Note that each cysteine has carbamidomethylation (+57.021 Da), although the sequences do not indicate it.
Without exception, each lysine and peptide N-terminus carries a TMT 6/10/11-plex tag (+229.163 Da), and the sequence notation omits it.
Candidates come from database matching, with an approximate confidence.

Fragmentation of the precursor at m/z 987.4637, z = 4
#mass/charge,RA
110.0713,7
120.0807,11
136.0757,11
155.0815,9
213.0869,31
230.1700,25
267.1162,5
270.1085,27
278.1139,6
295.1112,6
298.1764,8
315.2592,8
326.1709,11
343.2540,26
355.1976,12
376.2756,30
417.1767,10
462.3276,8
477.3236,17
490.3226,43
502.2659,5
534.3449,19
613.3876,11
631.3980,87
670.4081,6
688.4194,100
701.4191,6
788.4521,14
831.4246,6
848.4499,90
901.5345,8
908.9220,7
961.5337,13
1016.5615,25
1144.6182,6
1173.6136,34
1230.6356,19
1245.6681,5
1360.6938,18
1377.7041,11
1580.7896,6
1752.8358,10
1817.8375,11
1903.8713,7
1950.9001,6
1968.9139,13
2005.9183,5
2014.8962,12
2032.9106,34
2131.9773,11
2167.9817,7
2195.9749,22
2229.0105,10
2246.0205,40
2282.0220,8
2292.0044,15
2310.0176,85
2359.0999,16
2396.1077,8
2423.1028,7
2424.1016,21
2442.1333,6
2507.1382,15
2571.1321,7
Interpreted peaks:
110.0713 imm. H
120.0807 imm. F
136.0757 imm. Y
155.0815 int GP
213.0869 int PD
230.1700 intact tag
267.1162 int M(+15.99)F-CO
270.1085 int GPD
278.1139 int YN
295.1112 int M(+15.99)F
315.2592 a_1
326.1709 int PDI
343.2540 b_1
376.2756 y_1
417.1767 int FGPD
462.3276 a_2
477.3236 y_2
490.3226 b_2
534.3449 y_3
613.3876 y_4-H2O
631.3980 y_4
670.4081 y_5-H2O
688.4194 y_5
701.4191 b_4
788.4521 b_5
831.4246 y_6-NH3
848.4499 y_6
901.5345 b_6
908.9220 b_14²⁺
961.5337 y_7
1016.5615 b_7
1144.6182 b_8
1173.6136 y_9
1230.6356 y_10
1245.6681 b_9
1360.6938 b_10
1377.7041 y_11
1580.7896 b_12-CH4SO
1752.8358 b_14-CH4SO
1903.8713 b_15
1968.9139 b_16-CH4SO
2014.8962 b_16-H2O
2032.9106 b_16
2131.9773 b_17-CH4SO
2167.9817 a_17
2195.9749 b_17
2229.0105 y_18-NH3
2246.0205 y_18
2282.0220 a_18
2292.0044 b_18-H2O
2310.0176 b_18
2359.0999 b_19-CH4SO
2423.1028 b_19
Top hit: LFPNSLDQTDM(+15.99)HGDSEYNIM(+15.99)FGPDICGPGTK
Confidence in the match: 0.98
Bonds covered: 26 of 30
Taxon: Homo sapiens
Precursor neutral mass: 3945.826 Da
Order not fixed by the main ion series: P3-N4, M11-G13, P23-D24

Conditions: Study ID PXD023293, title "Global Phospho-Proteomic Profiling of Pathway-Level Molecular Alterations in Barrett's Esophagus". Source organism: Homo sapiens. The sample was digested using trypsin. For these measurements the instrument was Q Exactive HF-X. Fragment m/z values are singly charged equivalents where a charge could be assigned, and as recorded otherwise.